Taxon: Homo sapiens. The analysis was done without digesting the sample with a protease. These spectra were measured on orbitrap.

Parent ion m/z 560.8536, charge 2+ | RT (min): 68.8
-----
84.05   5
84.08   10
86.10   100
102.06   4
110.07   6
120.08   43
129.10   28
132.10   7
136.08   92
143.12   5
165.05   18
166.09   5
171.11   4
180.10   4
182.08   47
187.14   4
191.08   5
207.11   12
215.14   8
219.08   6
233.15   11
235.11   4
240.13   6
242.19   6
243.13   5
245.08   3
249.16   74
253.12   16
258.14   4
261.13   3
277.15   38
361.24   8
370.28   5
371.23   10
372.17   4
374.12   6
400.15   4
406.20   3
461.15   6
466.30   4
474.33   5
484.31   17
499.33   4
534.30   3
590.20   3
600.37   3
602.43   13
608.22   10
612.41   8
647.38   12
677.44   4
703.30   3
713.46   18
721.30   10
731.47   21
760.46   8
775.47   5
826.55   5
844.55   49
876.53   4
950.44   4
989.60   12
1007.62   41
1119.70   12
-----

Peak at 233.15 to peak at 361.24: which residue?
The gap amounts to 128.09; the matching residue is lysine (K) at residue mass 128.09.

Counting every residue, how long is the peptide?
The peptide is 9 residues long.

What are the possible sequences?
{"IYLEKLKTI": "firm"}

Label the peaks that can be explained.
84.05 is imm(E-18), 84.08 is imm(K-17), 86.10 is imm(L/I), 102.06 is imm(E), 132.10 is y1, 136.08 is imm(Y), 215.14 is y2-18, 233.15 is y2, 240.13 is int(EK-18), 242.19 is int(KL), 243.13 is int(LE), 249.16 is a2, 258.14 is int(EK), 277.15 is b2, 361.24 is y3, 370.28 is int(KLK), 371.23 is int(LEK), 406.20 is int(YLE), 474.33 is y4, 484.31 is int(LEKL), 499.33 is int(EKLK), 534.30 is int(YLEK), 602.43 is y5, 647.38 is b5, 713.46 is y6-18, 731.47 is y6, 760.46 is b6, 826.55 is y7-18, 844.55 is y7, 989.60 is b8, 1007.62 is y8